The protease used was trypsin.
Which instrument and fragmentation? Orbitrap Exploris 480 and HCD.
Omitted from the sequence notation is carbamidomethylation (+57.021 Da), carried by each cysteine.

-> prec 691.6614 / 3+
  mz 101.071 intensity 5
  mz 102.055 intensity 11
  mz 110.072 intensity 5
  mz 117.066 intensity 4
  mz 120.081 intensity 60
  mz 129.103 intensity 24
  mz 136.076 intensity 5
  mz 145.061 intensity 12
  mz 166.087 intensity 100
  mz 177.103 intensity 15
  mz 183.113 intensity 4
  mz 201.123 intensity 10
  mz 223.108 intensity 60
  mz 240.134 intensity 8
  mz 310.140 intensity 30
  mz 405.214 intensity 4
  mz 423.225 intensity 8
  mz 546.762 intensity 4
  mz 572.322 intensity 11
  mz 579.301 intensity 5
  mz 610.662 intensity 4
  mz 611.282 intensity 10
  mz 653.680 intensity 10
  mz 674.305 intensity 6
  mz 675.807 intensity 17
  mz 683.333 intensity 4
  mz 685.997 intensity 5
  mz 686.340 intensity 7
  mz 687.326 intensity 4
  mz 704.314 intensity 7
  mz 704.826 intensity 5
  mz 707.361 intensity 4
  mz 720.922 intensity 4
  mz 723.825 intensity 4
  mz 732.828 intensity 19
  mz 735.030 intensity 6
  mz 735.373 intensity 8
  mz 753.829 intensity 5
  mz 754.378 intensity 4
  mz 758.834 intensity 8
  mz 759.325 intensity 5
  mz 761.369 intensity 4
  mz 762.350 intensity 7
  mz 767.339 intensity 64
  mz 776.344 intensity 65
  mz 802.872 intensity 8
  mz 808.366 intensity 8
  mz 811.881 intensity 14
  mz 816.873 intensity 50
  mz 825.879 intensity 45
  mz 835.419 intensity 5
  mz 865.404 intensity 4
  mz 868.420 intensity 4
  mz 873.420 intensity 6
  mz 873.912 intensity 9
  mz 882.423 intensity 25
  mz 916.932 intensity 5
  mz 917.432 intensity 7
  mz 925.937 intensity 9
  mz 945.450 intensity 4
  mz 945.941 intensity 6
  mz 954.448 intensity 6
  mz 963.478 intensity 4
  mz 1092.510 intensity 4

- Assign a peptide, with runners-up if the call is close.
  KQGQHQQQEEEGGSVLSGF
P(correct): 99%

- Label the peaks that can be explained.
    101.07 imm(Q)
  102.06 imm(E)
  110.07 imm(H)
  117.07 internal GS-CO
  120.08 b2-H2O++
  145.06 internal GS
  166.09 y1
  183.11 internal LS-H2O
  201.12 internal LS
  223.11 y2
  240.13 b2-NH3
  310.14 y3
  405.21 y4-H2O
  423.23 y4
  546.76 b9++
  579.30 b5
  611.28 b10++
  675.81 b11++
  704.31 b12++
  707.36 b6
  723.83 b13-H2O++
  732.83 b13++
  767.34 b14-H2O++
  776.34 b14++
  816.87 b15-H2O++
  825.88 b15++
  835.42 b7
  873.42 b16-H2O++
  873.91 b16-NH3++
  882.42 b16++
  916.93 b17-H2O++
  917.43 b17-NH3++
  925.94 b17++
  945.94 b18-NH3++
  954.45 b18++
  963.48 b8

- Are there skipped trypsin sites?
  1, after K1.

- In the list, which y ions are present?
  y1, y2, y3 and y4.

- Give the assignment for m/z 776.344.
  Peak at m/z 776.344, assigned b14++: the first 14 residues (KQGQHQQQEEEGGS), charge 2+.